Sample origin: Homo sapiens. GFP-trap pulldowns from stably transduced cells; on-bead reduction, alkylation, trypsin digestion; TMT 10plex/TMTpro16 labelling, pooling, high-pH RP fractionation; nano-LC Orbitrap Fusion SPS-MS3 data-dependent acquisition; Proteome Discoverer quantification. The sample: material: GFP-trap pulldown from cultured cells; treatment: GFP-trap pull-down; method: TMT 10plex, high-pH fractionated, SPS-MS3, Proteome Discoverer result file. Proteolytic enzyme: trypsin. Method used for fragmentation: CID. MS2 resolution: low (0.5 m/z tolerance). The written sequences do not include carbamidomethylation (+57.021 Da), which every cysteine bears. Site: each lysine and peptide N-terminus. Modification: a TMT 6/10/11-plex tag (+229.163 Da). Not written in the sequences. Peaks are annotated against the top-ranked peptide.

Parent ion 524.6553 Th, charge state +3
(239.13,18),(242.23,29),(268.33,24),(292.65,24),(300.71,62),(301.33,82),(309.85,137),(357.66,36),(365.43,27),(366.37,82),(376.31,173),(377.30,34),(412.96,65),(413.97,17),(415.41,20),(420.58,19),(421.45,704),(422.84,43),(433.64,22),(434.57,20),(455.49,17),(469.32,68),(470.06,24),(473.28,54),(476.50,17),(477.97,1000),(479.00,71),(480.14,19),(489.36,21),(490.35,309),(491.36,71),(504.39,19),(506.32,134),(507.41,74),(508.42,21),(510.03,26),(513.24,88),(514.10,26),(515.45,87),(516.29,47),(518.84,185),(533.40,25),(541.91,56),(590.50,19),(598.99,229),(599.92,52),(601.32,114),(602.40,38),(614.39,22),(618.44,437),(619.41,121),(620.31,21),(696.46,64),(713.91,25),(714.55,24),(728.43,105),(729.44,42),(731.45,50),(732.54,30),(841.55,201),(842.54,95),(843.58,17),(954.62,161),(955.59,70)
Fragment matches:
  376.31 y1
  490.35 y2
  618.44 y3
  309.85 y3 2+
  731.45 y4
  366.37 y4 2+
  422.84 y5 2+
  614.39 b4
  728.43 b5
  841.55 b6
  421.45 b6 2+
  954.62 b7
  477.97 b7 2+
  541.91 b8 2+
  598.99 b9 2+
  601.32 y3-NH3
  518.84 precursor-H2O 3+
  377.30 y1 M+1
  491.36 y2 M+1
  602.40 y3-NH3 M+1
  619.41 y3 M+1
  729.44 b5 M+1
  732.54 y4 M+1
  842.54 b6 M+1
  955.59 b7 M+1
Interpretation: SPSLNLLQNK [99%]
Theoretical neutral mass: 1570.9448 Da | Precursor error: -0.5 ppm | Bond coverage: 6 of 9 | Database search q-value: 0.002 | From protein: Receptor-interacting serine/threonine-protein kinase 2 (RIPK2, O43353) | Protein positions: 529-538 | Precursor neutral mass: 1570.944 Da | Stretches of unproven order: S1-L4